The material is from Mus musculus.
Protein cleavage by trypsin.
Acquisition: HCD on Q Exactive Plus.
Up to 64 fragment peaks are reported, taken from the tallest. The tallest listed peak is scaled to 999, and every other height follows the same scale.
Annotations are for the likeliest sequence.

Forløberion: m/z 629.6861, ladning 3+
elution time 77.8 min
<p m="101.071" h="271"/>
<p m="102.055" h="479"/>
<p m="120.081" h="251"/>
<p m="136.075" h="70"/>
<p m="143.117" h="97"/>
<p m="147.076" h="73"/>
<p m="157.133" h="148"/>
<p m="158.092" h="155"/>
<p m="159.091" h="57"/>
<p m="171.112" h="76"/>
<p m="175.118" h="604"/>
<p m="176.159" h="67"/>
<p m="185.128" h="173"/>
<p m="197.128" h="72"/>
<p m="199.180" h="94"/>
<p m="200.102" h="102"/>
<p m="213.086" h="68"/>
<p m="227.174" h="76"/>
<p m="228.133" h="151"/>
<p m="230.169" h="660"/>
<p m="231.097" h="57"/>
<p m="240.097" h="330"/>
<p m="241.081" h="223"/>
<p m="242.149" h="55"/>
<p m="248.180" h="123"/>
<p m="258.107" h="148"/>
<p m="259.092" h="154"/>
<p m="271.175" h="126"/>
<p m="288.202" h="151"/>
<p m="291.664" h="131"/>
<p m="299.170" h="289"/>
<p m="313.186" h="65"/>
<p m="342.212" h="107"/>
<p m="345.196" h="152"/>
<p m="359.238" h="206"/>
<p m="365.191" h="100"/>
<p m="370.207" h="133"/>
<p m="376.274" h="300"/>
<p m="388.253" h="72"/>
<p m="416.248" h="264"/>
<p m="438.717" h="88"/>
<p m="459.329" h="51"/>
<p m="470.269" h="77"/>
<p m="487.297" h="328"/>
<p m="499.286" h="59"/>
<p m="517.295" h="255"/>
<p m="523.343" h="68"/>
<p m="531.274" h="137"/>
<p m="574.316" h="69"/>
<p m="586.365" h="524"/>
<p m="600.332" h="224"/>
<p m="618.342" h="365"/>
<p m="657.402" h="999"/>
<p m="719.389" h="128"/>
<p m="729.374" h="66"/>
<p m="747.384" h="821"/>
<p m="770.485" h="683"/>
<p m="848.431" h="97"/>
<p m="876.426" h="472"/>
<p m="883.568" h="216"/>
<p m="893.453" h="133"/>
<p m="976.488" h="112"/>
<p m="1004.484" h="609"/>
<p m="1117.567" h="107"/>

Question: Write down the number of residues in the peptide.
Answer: 14 residues in total.

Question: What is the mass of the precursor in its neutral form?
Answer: The m/z less the proton mass (1.00728), all multiplied by 3, is 1886.036 Da.

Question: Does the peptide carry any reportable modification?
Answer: Yes, this peptide has a TMT 6/10/11-plex tag on the N-terminus.

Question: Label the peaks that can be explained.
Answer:
- 175.118: y1 +R
- 288.202: y2 +I
- 359.238: y3 +A
- 487.297: y4 +Q
- 586.365: y5 +V
- 657.402: y6 +A
- 770.485: y7 +L
- 883.568: y8 +L
- 416.248: b1 +[TMT6plex]-W
- 517.295: b2 +T
- 618.342: b3 +T
- 747.384: b4 +E
- 876.426: b5 +E
- 1004.484: b6 +Q
- 1117.567: b7 +L
- 158.092: y1-NH3
- 271.175: y2-NH3
- 342.212: y3-NH3
- 470.269: y4-NH3
- 499.286: b2-H2O
- 600.332: b3-H2O
- 729.374: b4-H2O
- 388.253: a1
- 719.389: a4
- 848.431: a5
- 976.488: a6
- 143.117: internal AV-CO
- 157.133: internal LA-CO
- 171.112: internal AV
- 185.128: internal LA
- 199.180: internal LL-CO
- 200.102: internal QA
- 213.086: internal TE-H2O
- 227.174: internal LL
- 228.133: internal VQ
- 231.097: internal TE
- 240.097: internal EQ-H2O
- 241.081: internal EE-H2O
- 242.149: internal QL
- 258.107: internal EQ
- 259.092: internal EE
- 299.170: internal AVQ
- 313.186: internal QAI
- 370.207: internal AVQA
- 101.071: imm. Q
- 102.055: imm. E
- 159.091: imm. W
- 230.169: tag ion

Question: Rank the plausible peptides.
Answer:
  [TMT6plex]-WTTEEQLLAVQAIR 99%

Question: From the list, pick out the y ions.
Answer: y1, y2, y3, y4, y5, y6, y7 and y8.

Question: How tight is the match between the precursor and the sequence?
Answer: The calculated m/z equals 629.6894; accordingly, the error equals -5.3 ppm.

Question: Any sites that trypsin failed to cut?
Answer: Zero.